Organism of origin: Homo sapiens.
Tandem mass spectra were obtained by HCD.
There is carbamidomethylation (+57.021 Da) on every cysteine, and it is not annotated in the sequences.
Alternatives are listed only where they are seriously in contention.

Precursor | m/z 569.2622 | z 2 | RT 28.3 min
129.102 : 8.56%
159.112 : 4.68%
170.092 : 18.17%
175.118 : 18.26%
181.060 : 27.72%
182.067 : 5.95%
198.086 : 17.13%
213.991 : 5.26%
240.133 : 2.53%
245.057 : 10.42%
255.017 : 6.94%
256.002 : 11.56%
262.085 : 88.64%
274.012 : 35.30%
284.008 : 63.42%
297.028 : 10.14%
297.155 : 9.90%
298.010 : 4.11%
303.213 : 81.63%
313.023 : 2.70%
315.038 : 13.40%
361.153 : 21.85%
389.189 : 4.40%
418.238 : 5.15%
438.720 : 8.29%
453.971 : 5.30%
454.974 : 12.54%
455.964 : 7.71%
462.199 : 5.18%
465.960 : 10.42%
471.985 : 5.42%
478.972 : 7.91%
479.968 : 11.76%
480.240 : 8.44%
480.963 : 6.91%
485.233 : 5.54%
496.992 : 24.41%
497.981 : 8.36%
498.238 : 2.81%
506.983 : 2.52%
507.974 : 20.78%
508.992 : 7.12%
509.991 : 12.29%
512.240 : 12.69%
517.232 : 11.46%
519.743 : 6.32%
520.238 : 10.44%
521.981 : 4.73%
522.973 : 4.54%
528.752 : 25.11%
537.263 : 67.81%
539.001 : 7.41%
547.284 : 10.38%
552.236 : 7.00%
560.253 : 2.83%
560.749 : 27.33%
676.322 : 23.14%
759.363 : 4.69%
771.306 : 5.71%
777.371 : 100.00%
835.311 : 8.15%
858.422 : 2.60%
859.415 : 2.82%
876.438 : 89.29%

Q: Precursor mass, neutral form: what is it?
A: That works out to 1136.510 Da: (m/z − 1.00728) × 2.

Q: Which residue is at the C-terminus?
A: That is arginine (R).

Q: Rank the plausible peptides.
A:
1. NM[+15.9949]VTEEDKR (0.99)

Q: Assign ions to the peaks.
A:
ion	m/z
y6	777.37
y7	876.44
b2	262.09
y2	303.21
precursor-CH4SO²⁺	537.26
precursor-NH3²⁺	560.75
y5	676.32
b3	361.15
y1	175.12
b2-CH4SO	198.09
y8²⁺	512.24
b2-NH3	245.06
y4	547.28
b3-CH4SO	297.16
y8-CH4SO²⁺	480.24
y7²⁺	438.72
b7	835.31
b4	462.20
y3	418.24
y6-H2O	759.36
y6²⁺	389.19
precursor-H2O²⁺	560.25
y7-NH3	859.42
y7-H2O	858.42

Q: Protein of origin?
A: Eukaryotic initiation factor 4A-I (EIF4A1, P60842), residues 374 to 382.